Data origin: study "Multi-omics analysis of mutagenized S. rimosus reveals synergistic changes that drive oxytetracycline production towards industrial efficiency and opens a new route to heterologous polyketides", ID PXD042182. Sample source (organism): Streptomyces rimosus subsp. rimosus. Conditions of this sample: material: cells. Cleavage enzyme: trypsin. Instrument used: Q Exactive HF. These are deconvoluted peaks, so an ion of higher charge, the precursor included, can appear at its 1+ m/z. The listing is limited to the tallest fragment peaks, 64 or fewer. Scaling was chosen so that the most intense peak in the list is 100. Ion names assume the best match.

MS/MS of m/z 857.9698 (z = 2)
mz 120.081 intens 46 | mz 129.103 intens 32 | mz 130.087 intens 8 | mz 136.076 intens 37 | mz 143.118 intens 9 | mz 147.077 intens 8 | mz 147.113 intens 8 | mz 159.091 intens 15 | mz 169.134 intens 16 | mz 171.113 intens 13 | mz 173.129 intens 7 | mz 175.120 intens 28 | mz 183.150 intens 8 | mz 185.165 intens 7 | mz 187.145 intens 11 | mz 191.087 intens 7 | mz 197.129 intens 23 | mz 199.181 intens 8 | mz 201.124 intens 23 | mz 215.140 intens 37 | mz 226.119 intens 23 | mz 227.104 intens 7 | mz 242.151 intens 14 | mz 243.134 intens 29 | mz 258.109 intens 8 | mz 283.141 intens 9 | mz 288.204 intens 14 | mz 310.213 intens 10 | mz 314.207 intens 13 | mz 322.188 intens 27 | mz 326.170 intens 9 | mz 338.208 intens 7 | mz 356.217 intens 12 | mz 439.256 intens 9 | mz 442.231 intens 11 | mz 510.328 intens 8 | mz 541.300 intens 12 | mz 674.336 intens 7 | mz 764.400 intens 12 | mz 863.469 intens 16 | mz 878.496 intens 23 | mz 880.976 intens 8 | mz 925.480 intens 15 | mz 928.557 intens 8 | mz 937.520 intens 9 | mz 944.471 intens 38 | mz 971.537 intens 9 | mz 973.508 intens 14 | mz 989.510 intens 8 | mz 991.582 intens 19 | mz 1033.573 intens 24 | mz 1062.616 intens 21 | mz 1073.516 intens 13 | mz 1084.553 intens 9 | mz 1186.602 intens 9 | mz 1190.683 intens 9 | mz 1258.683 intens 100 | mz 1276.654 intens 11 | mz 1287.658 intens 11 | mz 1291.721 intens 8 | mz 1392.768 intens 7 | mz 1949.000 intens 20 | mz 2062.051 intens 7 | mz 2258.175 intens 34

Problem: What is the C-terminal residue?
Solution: Arginine (R).

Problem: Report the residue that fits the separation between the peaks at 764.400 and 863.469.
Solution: It works out to 99.069, which fits valine (V) (residue mass 99.068).

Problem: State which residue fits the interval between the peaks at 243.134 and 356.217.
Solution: Between the peaks lies a gap of 113.083, matching leucine or isoleucine (L/I), for which the residue mass is 113.084.

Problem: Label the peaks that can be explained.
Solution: immonium F = 120.081 | y1 = 175.120 | a2 = 215.140 | b2 = 243.134 | int(PQG) = 283.141 | y2 = 322.188 | b3-18 = 338.208 | b3 = 356.217 | b4-18 = 439.256 | y6 = 764.400 | y7 = 863.469 | y9 = 1033.573 | y11 = 1258.683

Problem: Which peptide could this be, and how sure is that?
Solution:
1. ELLTPQGIVVLDDFR | 0.99

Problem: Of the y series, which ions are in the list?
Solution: y1, y2, y6, y7, y9 and y11.